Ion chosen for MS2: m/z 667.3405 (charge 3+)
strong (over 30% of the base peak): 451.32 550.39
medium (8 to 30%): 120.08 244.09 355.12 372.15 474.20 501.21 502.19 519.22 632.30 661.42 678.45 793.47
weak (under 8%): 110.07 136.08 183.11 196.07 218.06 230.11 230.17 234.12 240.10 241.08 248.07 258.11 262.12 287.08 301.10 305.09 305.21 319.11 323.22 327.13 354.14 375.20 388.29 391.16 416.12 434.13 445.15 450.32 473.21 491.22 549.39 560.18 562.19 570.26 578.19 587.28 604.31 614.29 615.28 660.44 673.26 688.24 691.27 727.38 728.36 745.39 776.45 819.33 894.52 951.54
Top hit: QENFILGSC[Carbamidomethyl]GTDQVK[TMTpro] (high, 99%)
Mods: carbamidomethylation on C9 and a TMTpro tag on K15
Molecular formula: C79[13C]7H139N21[15N]2O29S
Monoisotopic mass: 1999.0005 Da
Explained intensity: 83%
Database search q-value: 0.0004
Interpreted peaks: 451.32 (y1 +K[TMTpro]) | 550.39 (y2 +V) | 678.45 (y3 +Q) | 793.47 (y4 +D) | 894.52 (y5 +T) | 951.54 (y6 +G) | 258.11 (b2 +QE) | 372.15 (b3 +N) | 519.22 (b4 +F) | 632.30 (b5 +I) | 745.39 (b6 +L) | 660.44 (y3-H2O) | 661.42 (y3-NH3) | 776.45 (y4-NH3) | 240.10 (b2-H2O) | 241.08 (b2-NH3) | 354.14 (b3-H2O) | 355.12 (b3-NH3) | 501.21 (b4-H2O) | 502.19 (b4-NH3) | 614.29 (b5-H2O) | 615.28 (b5-NH3) | 727.38 (b6-H2O) | 728.36 (b6-NH3) | 230.11 (a2) | 491.22 (a4) | 604.31 (a5) | 218.06 (int. C[Carbamidomethyl]G) | 234.12 (int. NF-CO) | 244.09 (int. EN) | 248.07 (int. SC[Carbamidomethyl]) | 262.12 (int. NF) | 287.08 (int. GSC[Carbamidomethyl]-H2O) | 301.10 (int. C[Carbamidomethyl]GT-H2O) | 305.09 (int. GSC[Carbamidomethyl]) | 319.11 (int. C[Carbamidomethyl]GT) | 375.20 (int. NFI) | 391.16 (int. ENF) | 434.13 (int. C[Carbamidomethyl]GTD) | 120.08 (imm. F) | 305.21 (intact tag)

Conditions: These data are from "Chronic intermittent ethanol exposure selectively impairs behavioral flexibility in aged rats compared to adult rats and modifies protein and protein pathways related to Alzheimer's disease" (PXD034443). The sample under study is from Rattus norvegicus. Sample details: material: hippocampus; time: young adult (8 weeks old at start); tmt mix: ethanol gavage and water gavage rats; fraction: 16. Digest: trypsin. For these measurements the instrument was Q Exactive HF.